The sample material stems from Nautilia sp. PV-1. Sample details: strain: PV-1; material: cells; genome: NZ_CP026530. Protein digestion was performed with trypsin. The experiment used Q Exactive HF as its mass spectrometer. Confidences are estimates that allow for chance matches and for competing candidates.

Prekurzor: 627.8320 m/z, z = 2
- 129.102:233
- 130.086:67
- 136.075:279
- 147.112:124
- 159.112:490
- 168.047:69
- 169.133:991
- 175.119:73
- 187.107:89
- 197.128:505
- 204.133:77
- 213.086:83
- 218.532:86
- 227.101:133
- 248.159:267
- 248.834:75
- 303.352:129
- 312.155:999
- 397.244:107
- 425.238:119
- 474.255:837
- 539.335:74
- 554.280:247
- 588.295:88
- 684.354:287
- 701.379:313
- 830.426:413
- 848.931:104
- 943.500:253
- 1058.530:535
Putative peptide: [Delta:H(2)C(2)]-VADLELNPETK (prob. 85%)
Calculated mass: 1253.6503 Da
Share of listed intensity explained: 80%
Peak assignments:
- 129.102:233 "y1-18"
- 130.086:67 "y1-17"
- 136.075:279 "?"
- 147.112:124 "y1"
- 159.112:490 "?"
- 168.047:69 "?"
- 169.133:991 "a2"
- 175.119:73 "?"
- 187.107:89 "?"
- 197.128:505 "b2"
- 204.133:77 "?"
- 213.086:83 "?"
- 218.532:86 "?"
- 227.101:133 "int PE"
- 248.159:267 "y2"
- 248.834:75 "?"
- 303.352:129 "?"
- 312.155:999 "b3"
- 397.244:107 "a4"
- 425.238:119 "b4"
- 474.255:837 "y4"
- 539.335:74 "?"
- 554.280:247 "b5"
- 588.295:88 "y5"
- 684.354:287 "y6-17"
- 701.379:313 "y6"
- 830.426:413 "y7"
- 848.931:104 "?"
- 943.500:253 "y8"
- 1058.530:535 "y9"